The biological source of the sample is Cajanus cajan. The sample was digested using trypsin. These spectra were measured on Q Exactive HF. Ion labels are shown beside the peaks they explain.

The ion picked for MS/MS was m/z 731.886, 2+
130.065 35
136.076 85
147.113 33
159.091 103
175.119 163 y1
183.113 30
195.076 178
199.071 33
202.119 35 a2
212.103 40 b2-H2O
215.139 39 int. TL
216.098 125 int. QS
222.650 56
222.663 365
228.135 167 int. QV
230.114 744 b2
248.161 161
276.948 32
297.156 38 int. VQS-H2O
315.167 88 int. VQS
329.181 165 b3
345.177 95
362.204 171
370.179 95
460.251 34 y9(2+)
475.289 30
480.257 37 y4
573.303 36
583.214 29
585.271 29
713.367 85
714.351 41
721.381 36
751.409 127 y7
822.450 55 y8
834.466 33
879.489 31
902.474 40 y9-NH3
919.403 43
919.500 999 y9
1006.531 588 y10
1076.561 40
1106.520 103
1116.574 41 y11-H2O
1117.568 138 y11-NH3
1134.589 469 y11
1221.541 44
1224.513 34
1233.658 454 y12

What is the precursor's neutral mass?
By the relation M = (m/z − 1.00728) × 2, M is 1461.757 Da.

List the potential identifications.
TQVQSPAGTLTFGR
Confidence: 0.99

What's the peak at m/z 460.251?
m/z 460.251 is y9(2+): the last 9 residues (PAGTLTFGR), charge 2+.